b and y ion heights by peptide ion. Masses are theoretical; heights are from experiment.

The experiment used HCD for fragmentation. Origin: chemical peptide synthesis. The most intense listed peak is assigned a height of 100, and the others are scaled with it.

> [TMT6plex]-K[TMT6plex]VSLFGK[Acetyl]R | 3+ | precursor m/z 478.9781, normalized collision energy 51
175.119=100 [y1+]  294.218=29 [b1++]  343.752=27 [b2++]  345.224=9 [y2+]  387.268=93 [b3++]
402.246=23 [y3+]  443.810=18 [b4++]  517.344=5 [b5++]  549.314=23 [y4+]  587.428=13 [b1+]
662.398=8 [y5+]  686.497=4 [b2+]  749.430=15 [y6+]  773.529=7 [b3+]  848.499=12 [y7+]

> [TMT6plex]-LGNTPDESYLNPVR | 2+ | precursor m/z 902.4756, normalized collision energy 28
175.119=46 [y1+]  343.254=64 [b1+]  371.240=21 [y3+]  400.276=16 [b2+]  485.283=13 [y4+]
514.319=47 [b3+]  615.366=71 [b4+]  827.446=100 [b6+]  848.462=45 [y7+]  956.489=34 [b7+]
977.505=100 [y8+]  1043.521=10 [b8+]  1189.585=66 [y10+]  1206.584=17 [b9+]  1290.632=13 [y11+]
1319.668=22 [b10+]  1404.675=13 [y12+]  1433.711=39 [b11+]  1461.697=48 [y13+]

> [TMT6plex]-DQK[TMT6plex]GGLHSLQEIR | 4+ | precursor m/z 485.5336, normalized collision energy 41
175.119=30 [y1+]  288.203=42 [y2+]  345.197=13 [b1+]  398.905=4 [b7+++]  415.760=8 [b3++]
417.246=10 [y3+]  427.915=7 [b8+++]  441.743=3 [y7++]  444.271=11 [b4++]  465.610=3 [b9+++]
472.782=100 [b5++]  529.324=86 [b6++]  545.304=30 [y4+]  597.853=7 [b7++]  641.369=5 [b8++]
658.388=23 [y5+]  745.420=40 [y6+]  882.479=6 [y7+]  1109.606=2 [y10+]

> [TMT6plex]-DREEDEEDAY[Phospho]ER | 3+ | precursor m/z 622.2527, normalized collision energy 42
175.119=95 [y1+]  251.153=24 [b2++]  304.162=17 [y2+]  309.618=2 [y4++]  315.674=11 [b3++]
345.197=23 [b1+]  380.195=29 [b4++]  437.709=100 [b5++]  501.298=2 [b2+]  502.230=17 [b6++]
547.191=17 [y3+]  566.751=17 [b7++]  618.228=60 [y4+]  624.265=84 [b8++]  659.783=17 [b9++]
733.255=23 [y5+]  759.383=2 [b4+]  760.780=3 [y11++]  781.298=3 [b10++]  845.820=4 [b11++]
862.298=7 [y6+]  874.410=3 [b5+]  991.340=6 [y7+]  1106.367=3 [y8+]  1247.522=2 [b8+]
1318.560=1 [b9+]

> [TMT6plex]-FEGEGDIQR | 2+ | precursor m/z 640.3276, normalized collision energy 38
175.119=91 [y1+]  303.178=9 [y2+]  377.239=26 [b1+]  416.262=100 [y3+]  506.281=25 [b2+]
531.289=2 [y4+]  563.303=11 [b3+]  588.310=21 [y5+]  692.345=15 [b4+]  717.353=2 [y6+]
749.367=7 [b5+]  774.374=21 [y7+]  864.394=85 [b6+]  903.417=10 [y8+]  977.478=10 [b7+]
1105.536=9 [b8+]

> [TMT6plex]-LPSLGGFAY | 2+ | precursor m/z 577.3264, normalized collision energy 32
182.081=20 [y1+]  253.118=12 [y2+]  343.254=11 [b1+]  527.339=6 [b3+]  640.423=7 [b4+]
697.445=9 [b5+]  754.466=100 [b6+]  901.534=29 [b7+]  972.572=12 [b8+]

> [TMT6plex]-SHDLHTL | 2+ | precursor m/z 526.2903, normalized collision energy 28
233.150=12 [y2+]  341.690=5 [b4++]  370.208=15 [y3+]  410.219=79 [b5++]  460.743=66 [b6++]
483.293=16 [y4+]  569.288=100 [b3+]  682.372=78 [b4+]  819.431=10 [b5+]